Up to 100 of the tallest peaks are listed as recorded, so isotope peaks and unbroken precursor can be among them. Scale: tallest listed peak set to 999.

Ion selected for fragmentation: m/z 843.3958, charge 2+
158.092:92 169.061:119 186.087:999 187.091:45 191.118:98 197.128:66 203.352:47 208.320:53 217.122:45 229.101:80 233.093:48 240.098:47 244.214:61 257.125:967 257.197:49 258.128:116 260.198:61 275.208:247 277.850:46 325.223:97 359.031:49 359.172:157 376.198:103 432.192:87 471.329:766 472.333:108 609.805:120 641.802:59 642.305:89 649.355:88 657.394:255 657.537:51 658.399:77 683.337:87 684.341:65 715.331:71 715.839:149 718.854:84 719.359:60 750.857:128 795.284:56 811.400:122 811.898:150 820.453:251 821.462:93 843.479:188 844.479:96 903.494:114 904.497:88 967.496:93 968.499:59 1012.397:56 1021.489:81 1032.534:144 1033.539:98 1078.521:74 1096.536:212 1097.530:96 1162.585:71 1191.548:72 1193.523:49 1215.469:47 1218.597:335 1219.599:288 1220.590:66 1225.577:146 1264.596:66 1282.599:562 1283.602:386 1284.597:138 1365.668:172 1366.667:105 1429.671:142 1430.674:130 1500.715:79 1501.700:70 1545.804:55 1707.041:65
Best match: ANAFGEEM[Oxidation]YGEPVKK - 99%
PTMs: oxidation on M8
Molecular formula: C74H112N18O25S
Matched intensity: 80%
Bonds covered: 10 of 14
Residues the ladder does not order: A1-N2, G10-E11, P12-V13
What each peak is: 158.09 [a(2)], 169.06 [b(2)-NH3], 186.09 [b(2)], 187.09 [b(2)+i], 197.13 [int PV], 240.10 [b(3)-NH3], 257.13 [b(3)], 257.20 [y(2)-H2O], 258.13 [b(3)+i], 275.21 [y(2)], 325.22 [int PVK], 471.33 [y(4)], 472.33 [y(4)+i], 609.81 [y(11)-CH4SO^2], 641.80 [y(11)^2], 642.31 [y(11)^2+i], 657.39 [y(6)], 658.40 [y(6)+i], 683.34 [y(12)-CH4SO^2], 715.33 [y(12)^2], 718.85 [y(13)-CH4SO^2], 719.36 [y(13)-CH4SO^2+i], 750.86 [y(13)^2], 811.40 [p-CH4SO^2], 811.90 [p-CH4SO^2+i], 820.45 [y(7)], 821.46 [y(7)+i], 903.49 [y(8)-CH4SO], 904.50 [y(8)-CH4SO+i], 967.50 [y(8)], 968.50 [y(8)+i], 1032.53 [y(9)-CH4SO], 1033.54 [y(9)-CH4SO+i], 1078.52 [y(9)-H2O], 1096.54 [y(9)], 1097.53 [y(9)+i], 1215.47 [b(11)], 1218.60 [y(11)-CH4SO], 1219.60 [y(11)-CH4SO+i], 1225.58 [y(10)], 1264.60 [y(11)-H2O], 1282.60 [y(11)], 1283.60 [y(11)+i], 1284.60 [y(11)+2i], 1365.67 [y(12)-CH4SO], 1366.67 [y(12)-CH4SO+i], 1429.67 [y(12)], 1430.67 [y(12)+i], 1500.72 [y(13)]

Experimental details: Source species: Entamoeba histolytica HM-1:IMSS. The protein sample was treated with trypsin for digestion. The mass spectrometer was Orbitrap Fusion Lumos.